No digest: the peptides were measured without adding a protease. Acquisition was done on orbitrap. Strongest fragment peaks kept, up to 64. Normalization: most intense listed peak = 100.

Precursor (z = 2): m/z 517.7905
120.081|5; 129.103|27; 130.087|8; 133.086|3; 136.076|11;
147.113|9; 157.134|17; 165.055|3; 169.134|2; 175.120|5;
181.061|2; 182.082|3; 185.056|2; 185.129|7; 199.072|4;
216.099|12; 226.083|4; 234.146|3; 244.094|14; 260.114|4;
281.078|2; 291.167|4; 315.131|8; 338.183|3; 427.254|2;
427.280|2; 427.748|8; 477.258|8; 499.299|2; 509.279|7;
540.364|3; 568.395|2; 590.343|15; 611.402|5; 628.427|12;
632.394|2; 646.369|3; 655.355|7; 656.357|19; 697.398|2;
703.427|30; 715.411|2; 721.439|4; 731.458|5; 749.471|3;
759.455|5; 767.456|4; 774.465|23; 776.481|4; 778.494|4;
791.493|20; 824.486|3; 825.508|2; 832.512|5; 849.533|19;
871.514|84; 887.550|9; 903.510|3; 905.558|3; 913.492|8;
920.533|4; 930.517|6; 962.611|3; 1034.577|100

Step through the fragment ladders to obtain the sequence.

The precursor m/z of 517.7905 at charge 2+ translates to a neutral mass of 1033.566 Da.

The y series is read from the C-terminus and starts from water plus a proton (19.018):
y1 182.082: +163.064 = Y
y2 338.183: +156.101 = R
y? 791.493: +453.310 = a gap of unknown composition
y? 920.533: +129.040 = E
Delta mass, final y ion to intact peptide (MH+): 114.04 = N

b series, reading in from the N-terminus, initial value a proton (1.007):
b2 244.094: +243.087 = a gap that fits D + Q, or E + N, or G + W (order open)
b3 315.131: +71.037 = A
b? 697.398: +382.267 = a gap of unknown composition
From the last b ion to the whole peptide (MH+ - H2O): 319.17 = a gap that fits R + Y (order open)

Putting the steps together: NEA(382.267 Da)RY. This is not a full sequence.

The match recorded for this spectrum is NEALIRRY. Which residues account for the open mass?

382.267 Da is LIR, whose residues add up to 382.269.
Calculated mass 1033.567 Da; observed 1033.566 Da.

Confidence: very high
Ion assignments:
m/z 182.082: y1 +Y
m/z 338.183: y2 +R
m/z 791.493: y6
m/z 920.533: y7 +E
m/z 244.094: b2 +NE
m/z 315.131: b3 +A
m/z 697.398: b6 +LIR
m/z 427.254: b7++ +R
m/z 477.258: y3-NH3
m/z 590.343: y4-NH3
m/z 703.427: y5-NH3
m/z 774.465: y6-NH3
m/z 903.510: y7-NH3
m/z 226.083: b2-H2O
m/z 216.099: a2
m/z 509.279: p-NH3++
m/z 1034.577: p
m/z 136.076: imm. Y